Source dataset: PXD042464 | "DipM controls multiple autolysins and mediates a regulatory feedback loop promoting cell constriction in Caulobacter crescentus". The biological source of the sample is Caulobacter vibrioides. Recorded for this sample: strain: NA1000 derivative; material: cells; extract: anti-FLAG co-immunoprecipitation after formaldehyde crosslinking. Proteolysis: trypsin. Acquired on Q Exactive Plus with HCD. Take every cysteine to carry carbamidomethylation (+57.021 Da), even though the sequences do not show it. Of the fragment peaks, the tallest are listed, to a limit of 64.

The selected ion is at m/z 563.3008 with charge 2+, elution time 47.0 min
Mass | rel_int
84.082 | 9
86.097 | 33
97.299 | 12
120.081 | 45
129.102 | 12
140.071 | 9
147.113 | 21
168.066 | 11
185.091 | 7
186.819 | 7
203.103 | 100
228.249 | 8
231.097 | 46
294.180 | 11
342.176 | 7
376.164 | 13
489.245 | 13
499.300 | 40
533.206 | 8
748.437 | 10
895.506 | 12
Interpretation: TEFNNLIFK
How sure: 0.99
Elemental formula: C53H80N12O15
Theoretical neutral mass: 1124.5866 Da
Precursor error: +0.4 ppm
Matched intensity: 77%
Cleavages seen: 4 of 8
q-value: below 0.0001
Peak assignments:
immonium K-NH3 84.082
immonium L/I 86.097
immonium F 120.081
y1-H2O 129.102
y1 147.113
a2 203.103
b2 231.097
y2 294.180
internal NNL 342.176
internal FNN 376.164
internal FNNL 489.245
y6 748.437
y7 895.506